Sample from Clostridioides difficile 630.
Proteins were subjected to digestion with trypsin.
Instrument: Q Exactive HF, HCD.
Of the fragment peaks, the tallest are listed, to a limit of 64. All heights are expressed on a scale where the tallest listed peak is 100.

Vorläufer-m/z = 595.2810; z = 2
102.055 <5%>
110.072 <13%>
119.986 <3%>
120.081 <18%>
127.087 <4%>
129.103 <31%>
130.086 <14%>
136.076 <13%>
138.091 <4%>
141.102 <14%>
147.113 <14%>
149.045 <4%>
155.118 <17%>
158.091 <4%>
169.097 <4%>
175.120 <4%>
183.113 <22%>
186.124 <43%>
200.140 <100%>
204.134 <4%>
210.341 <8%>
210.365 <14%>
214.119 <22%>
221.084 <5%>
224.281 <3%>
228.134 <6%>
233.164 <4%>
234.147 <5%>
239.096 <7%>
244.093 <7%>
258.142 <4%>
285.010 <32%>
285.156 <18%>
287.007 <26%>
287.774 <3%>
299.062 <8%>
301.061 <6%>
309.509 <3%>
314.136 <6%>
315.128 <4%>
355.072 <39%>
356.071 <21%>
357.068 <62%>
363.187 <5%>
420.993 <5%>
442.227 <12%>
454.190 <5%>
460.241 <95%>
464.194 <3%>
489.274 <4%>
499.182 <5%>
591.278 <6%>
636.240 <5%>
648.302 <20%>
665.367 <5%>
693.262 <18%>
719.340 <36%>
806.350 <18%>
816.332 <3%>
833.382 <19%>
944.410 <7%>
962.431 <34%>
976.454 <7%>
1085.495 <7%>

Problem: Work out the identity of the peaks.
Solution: 147.113 [y1 +K]; 363.187 [y3 +SE]; 460.241 [y4 +P]; 591.278 [y5 +M]; 648.302 [y6 +G]; 719.340 [y7 +A]; 833.382 [y8 +N]; 962.431 [y9 +E]; 228.134 [b2 +NL]; 129.103 [y1-H2O]; 130.086 [y1-NH3]; 258.142 [y2-H2O]; 442.227 [y4-H2O]; 944.410 [y9-H2O]; 454.190 [b4-NH3]; 200.140 [a2]; 314.136 [int(PSE)]; 315.128 [int(ENA)]; 102.055 [immonium E]

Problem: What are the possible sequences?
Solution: NLENAGMPSEK (0.99)

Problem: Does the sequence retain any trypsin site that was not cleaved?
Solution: It has none.